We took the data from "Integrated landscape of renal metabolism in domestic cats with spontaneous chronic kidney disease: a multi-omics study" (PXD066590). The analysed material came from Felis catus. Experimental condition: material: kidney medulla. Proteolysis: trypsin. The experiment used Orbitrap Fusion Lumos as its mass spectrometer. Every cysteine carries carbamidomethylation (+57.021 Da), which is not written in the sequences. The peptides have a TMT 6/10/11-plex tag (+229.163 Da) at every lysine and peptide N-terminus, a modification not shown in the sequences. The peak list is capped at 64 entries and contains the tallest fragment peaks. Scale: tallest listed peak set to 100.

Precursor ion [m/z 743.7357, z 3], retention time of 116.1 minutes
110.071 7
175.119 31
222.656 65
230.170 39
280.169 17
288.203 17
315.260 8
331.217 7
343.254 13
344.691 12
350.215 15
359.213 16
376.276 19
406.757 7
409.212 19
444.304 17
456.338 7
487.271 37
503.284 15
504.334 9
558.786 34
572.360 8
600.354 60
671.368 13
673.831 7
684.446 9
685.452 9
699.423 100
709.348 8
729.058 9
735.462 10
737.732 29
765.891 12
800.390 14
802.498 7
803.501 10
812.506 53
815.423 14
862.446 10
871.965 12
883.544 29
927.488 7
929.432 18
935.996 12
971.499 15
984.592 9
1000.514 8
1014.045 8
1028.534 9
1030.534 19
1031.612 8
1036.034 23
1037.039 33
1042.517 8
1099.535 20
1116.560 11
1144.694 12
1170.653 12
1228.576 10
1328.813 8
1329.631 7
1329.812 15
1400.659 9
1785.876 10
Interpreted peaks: 175.119: y1, 288.203: y2, 444.304: y3, 222.656: y3++, 280.169: y4++, 344.691: y5++, 409.212: y6++, 1116.560: y9, 558.786: y9++, 673.831: y11++, 709.348: y12++, 765.891: y13++, 815.423: y14++, 871.965: y15++, 935.996: y16++, 359.213: b1, 487.271: b2, 600.354: b3, 699.423: b4, 812.506: b5, 883.544: b6, 984.592: b7, 1170.653: b9, 971.499: b15++, 800.390: y6-NH3, 929.432: y7-NH3, 1042.517: y8-NH3, 1099.535: y9-NH3, 1228.576: y10-NH3, 1329.631: y11-NH3, 1400.659: y12-NH3, 927.488: y16-NH3++, 331.217: a1, 572.360: a3, 737.732: prec-H2O+++, 230.170: intact tag
Best candidate: EQLVLATEGLEEEDRLR - confident
Modifications: only the fixed ones | Formula: C92[13C]4H162N25[15N]O34 | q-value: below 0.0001 | Protein match: Angiotensinogen (AGT, A0ABI7XUA2) | Position in protein: 77-93 | Organism: Felis catus | Residues the ladder does not order: L10-E11